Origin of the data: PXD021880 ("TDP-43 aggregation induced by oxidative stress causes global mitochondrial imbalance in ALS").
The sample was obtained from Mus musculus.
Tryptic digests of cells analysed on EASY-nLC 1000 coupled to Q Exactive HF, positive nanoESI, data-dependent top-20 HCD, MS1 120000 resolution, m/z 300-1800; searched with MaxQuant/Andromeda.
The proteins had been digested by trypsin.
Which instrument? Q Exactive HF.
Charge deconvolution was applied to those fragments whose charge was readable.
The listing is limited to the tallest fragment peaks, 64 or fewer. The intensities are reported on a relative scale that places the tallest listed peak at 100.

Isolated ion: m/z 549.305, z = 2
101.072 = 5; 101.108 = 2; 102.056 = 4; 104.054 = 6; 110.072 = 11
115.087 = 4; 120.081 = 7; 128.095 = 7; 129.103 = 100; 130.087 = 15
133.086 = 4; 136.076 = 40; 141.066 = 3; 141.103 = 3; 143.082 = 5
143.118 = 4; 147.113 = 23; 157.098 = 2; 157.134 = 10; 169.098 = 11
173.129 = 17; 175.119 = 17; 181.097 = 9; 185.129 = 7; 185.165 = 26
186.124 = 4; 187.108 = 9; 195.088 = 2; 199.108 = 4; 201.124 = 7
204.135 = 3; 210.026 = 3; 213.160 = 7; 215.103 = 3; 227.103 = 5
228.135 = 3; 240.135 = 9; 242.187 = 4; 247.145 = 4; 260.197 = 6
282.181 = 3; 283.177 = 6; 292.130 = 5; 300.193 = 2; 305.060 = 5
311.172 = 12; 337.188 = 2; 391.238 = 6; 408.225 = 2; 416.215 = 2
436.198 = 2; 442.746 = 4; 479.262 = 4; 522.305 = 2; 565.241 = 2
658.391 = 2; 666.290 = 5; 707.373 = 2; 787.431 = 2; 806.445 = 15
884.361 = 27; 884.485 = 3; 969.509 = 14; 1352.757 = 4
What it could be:
1. KYSSQIMLK, confident, 99%
Modified residues: none
Formula: C49H84N12O14S
Calculated mass: 1096.5951 Da
Source protein: Zinc finger protein 800 (Znf800, Q0VEE6)
Protein positions: 367-375
Measured neutral mass: 1096.595 Da
Assigned peaks:
- y1, 147.113
- y2, 260.197
- y3, 391.238
- y7, 806.445
- y8, 969.509
- b6, 707.373
- y1-H2O, 129.103
- y1-NH3, 130.087
- y2-H2O, 242.187
- a1, 101.108
- int. SSQI, 416.215
- Imm-Q, 101.072
- Imm-M, 104.054
- Imm-Y, 136.076